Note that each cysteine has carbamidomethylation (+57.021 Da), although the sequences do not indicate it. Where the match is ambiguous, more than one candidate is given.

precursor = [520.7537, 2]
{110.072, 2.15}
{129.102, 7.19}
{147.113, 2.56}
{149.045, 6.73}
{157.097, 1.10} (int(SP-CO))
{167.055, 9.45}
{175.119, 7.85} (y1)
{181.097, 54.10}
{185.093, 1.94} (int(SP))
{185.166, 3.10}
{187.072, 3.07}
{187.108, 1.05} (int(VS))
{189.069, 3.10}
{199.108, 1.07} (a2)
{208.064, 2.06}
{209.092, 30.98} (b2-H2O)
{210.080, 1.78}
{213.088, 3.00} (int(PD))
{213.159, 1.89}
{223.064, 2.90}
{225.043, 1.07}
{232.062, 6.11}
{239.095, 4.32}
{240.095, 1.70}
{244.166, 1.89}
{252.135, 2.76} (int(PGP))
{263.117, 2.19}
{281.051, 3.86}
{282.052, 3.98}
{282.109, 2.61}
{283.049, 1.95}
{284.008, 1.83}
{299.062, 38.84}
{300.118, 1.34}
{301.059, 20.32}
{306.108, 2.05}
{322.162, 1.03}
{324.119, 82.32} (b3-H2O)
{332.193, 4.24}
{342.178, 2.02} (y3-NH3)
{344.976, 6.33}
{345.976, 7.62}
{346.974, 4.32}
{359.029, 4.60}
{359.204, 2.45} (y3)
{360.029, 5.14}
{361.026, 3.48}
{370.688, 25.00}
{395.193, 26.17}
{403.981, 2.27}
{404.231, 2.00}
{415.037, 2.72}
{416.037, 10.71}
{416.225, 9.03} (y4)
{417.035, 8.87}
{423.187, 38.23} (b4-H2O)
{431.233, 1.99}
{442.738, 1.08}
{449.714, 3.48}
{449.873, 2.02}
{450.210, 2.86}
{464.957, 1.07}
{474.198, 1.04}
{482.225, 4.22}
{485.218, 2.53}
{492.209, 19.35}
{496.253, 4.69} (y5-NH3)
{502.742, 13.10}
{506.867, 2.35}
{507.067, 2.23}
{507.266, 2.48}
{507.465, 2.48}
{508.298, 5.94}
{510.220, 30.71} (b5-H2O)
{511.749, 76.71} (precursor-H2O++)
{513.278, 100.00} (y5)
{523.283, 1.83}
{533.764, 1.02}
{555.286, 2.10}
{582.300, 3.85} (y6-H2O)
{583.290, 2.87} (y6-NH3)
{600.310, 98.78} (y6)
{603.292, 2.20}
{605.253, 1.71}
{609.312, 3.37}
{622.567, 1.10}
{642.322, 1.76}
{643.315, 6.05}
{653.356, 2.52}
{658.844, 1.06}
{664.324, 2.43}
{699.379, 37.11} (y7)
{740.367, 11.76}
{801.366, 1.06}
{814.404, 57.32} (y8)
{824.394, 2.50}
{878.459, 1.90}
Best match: [+42.0106]-SPDVSPGPSR (prob. 0.99)
PTMs: acetylation on the N-terminus
Elemental formula: C43H69N13O17
Calculated mass: 1039.4934 Da
Mass error: -0.6 ppm
Bonds covered: 7 of 9
Protein's organism: Homo sapiens
Neutral mass: 1039.493 Da
Stretches of unproven order: S1-P2, P8-S9

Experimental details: The sample derives from Homo sapiens. The protease here was trypsin. Precursors were fragmented using HCD.